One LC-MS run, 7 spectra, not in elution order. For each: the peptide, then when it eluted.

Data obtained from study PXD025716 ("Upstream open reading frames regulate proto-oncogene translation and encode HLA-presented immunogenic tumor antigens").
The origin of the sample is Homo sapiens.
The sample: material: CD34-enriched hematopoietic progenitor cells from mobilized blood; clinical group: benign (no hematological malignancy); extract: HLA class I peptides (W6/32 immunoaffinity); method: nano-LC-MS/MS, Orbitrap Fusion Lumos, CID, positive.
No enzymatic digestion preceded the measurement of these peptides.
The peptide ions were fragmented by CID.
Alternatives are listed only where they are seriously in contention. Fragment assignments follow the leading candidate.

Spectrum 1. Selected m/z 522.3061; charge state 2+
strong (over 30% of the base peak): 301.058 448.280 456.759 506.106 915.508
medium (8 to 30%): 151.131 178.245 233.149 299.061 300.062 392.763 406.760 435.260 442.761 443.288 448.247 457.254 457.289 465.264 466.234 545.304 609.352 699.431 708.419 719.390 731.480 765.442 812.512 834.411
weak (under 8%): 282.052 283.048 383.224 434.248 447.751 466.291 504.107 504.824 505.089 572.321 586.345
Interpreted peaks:
  435.26 y(4)
  572.32 y(5)
  719.39 y(6)
  915.51 y(8)
  609.35 b(5)
  708.42 b(6)
  765.44 b(7)
  383.22 b(7)(2+)
  456.76 b(8)(2+)
  447.75 b(8)-H2O(2+)
  448.25 b(8)-NH3(2+)
Best match: KPVFHVGFL
Certainty: 99%
Elution time: 50.7 minutes

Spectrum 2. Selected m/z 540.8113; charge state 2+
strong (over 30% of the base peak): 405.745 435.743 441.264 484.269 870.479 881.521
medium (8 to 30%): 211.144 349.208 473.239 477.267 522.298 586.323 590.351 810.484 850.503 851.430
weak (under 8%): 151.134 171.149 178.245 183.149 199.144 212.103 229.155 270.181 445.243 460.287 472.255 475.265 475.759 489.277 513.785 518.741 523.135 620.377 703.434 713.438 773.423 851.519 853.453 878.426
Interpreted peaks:
  489.28 y(4)
  773.42 y(7)
  870.48 y(8)
  435.74 y(8)(2+)
  484.27 y(9)(2+)
  211.14 b(2)
  475.27 b(9)(2+)
  472.26 y(4)-NH3
  853.45 y(8)-NH3
  475.76 y(9)-NH3(2+)
  183.15 a(2)
Best match: LPPGNLRNSL
Certainty: 99%
Elution time: 39.1 minutes

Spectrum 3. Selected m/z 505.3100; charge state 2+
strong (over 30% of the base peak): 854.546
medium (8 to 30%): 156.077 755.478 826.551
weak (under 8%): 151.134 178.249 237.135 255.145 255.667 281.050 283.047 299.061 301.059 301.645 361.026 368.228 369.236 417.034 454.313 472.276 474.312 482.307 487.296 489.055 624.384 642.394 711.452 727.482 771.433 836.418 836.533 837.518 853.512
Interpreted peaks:
  156.08 y(1)
  255.15 y(2)
  368.23 y(3)
  853.51 y(8)
  454.31 b(4)
  642.39 b(6)
  755.48 b(7)
  854.55 b(8)
  237.14 y(2)-H2O
  624.38 b(6)-H2O
  369.24 b(7)-H2O(2+)
  836.53 b(8)-H2O
  837.52 b(8)-NH3
  727.48 a(7)
  826.55 a(8)
Best match: RLLASTLVH
Certainty: 99%
Elution time: 32.4 minutes

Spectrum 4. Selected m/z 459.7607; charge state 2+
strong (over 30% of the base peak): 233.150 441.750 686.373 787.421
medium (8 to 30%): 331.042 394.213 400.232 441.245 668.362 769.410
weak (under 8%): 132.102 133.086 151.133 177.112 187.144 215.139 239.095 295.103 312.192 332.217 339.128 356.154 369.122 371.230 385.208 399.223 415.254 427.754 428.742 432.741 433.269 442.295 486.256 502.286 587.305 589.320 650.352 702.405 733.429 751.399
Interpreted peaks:
  132.10 y(1)
  233.15 y(2)
  332.22 y(3)
  433.27 y(4)
  312.19 b(3)
  399.22 b(4)
  486.26 b(5)
  587.31 b(6)
  686.37 b(7)
  787.42 b(8)
  215.14 y(2)-H2O
  415.25 y(4)-H2O
  502.29 y(5)-H2O
  589.32 y(6)-H2O
  702.41 y(7)-H2O
  668.36 b(7)-H2O
  769.41 b(8)-H2O
  371.23 a(4)
  385.21 internal PLSS
Best match: TPLSSTVTL
Certainty: 99%
Elution time: 53.9 minutes

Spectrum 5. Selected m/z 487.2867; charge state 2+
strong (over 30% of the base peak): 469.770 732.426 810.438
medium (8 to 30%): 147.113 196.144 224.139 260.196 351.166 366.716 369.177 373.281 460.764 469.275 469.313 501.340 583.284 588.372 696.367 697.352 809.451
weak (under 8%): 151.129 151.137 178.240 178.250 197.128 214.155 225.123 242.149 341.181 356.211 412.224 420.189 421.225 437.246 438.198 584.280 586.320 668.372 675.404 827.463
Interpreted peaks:
  147.11 y(1)
  260.20 y(2)
  373.28 y(3)
  501.34 y(4)
  588.37 y(5)
  675.40 y(6)
  732.43 y(7)
  366.72 y(7)(2+)
  242.15 b(2)
  827.46 b(8)
  224.14 b(2)-H2O
  225.12 b(2)-NH3
  369.18 b(4)-NH3
  583.28 b(6)-H2O
  696.37 b(7)-H2O
  697.35 b(7)-NH3
  809.45 b(8)-H2O
  810.44 b(8)-NH3
  214.16 a(2)
Best match: QIGSSQLLK
Certainty: 99%
Elution time: 30.8 minutes

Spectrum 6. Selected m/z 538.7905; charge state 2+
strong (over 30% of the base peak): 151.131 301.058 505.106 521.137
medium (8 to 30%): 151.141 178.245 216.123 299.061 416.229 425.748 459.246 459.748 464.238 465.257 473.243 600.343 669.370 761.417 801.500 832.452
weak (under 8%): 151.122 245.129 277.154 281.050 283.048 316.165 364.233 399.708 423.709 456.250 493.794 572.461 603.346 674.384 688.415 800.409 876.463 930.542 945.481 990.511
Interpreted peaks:
  603.35 y(5)
  674.38 y(6)
  761.42 y(7)
  832.45 y(8)
  465.26 y(9)(2+)
  245.13 b(2)
  316.17 b(3)
  423.71 b(8)(2+)
  945.48 b(9)
  473.24 b(9)(2+)
  456.25 y(9)-H2O(2+)
  464.24 b(9)-H2O(2+)
Best match: FPASADRTVI
Certainty: 99%
Elution time: 40.1 minutes

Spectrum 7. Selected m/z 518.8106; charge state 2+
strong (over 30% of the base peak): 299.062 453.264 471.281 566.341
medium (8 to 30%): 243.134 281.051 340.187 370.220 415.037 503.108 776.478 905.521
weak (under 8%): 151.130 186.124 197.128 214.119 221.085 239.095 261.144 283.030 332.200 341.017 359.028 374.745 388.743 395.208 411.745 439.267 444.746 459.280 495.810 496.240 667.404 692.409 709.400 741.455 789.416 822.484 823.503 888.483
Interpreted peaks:
  261.14 y(2)
  471.28 y(4)
  667.40 y(6)
  823.50 y(7)
  214.12 b(2)
  370.22 b(3)
  566.34 b(5)
  332.20 b(6)(2+)
  776.48 b(7)
  388.74 b(7)(2+)
  905.52 b(8)
  453.26 b(8)(2+)
  243.13 y(2)-H2O
  444.75 b(8)-NH3(2+)
  186.12 a(2)
  197.13 internal PV
  340.19 internal PLE
Best match: NVRPVPLEL
Certainty: 99%
Elution time: 50.2 minutes